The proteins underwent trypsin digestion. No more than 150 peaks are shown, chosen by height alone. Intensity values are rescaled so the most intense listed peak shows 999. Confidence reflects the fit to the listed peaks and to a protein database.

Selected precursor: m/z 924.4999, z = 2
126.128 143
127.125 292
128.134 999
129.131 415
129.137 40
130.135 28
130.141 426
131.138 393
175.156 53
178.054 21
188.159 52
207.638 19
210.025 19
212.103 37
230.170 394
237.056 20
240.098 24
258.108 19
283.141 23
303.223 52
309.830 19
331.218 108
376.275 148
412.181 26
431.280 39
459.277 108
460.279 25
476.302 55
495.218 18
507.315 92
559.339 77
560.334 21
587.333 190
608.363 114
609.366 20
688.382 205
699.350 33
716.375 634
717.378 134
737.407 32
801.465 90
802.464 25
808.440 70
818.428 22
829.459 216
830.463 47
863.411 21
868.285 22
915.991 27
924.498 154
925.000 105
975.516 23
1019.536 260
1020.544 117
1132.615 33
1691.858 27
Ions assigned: y1 at 376.275 | y2 at 507.315 | y3 at 608.363 | y4 at 737.407 | y5 at 808.440 | y7 at 1019.536 | y8 at 1132.615 | b1 at 331.218 | b2 at 459.277 | b3 at 587.333 | b4 at 716.375 | b5 at 829.459 | b4-NH3 at 699.350 | a1 at 303.223 | a2 at 431.280 | a3 at 559.339 | a4 at 688.382 | a5 at 801.465 | precursor-NH3^2 at 915.991 | precursor^2 at 924.498 | int PN at 212.103 | int QE-H2O at 240.098 | int QE at 258.108 | int PNA at 283.141 | int PNAE at 412.181 | intact tag at 230.170 | reporter at 126.128 | reporter at 127.125 | reporter at 128.134 | reporter at 129.131 | reporter at 129.137 | reporter at 130.135 | reporter at 130.141 | reporter at 131.138 | b2 isotope at 460.279 | y3 isotope at 609.366 | b4 isotope at 717.378 | a5 isotope at 802.464 | b5 isotope at 830.463 | precursor^2 isotope at 925.000 | y7 isotope at 1020.544
Shortlist:
#1 [+229.1629]-TQQEIPNAETMK[+229.1629] | confident
PTMs: a TMT 6/10/11-plex tag on the N-terminus and a TMT 6/10/11-plex tag on K12; Calculated mass: 1846.9864 Da; Matched intensity: 94%; Measured neutral mass: 1846.985 Da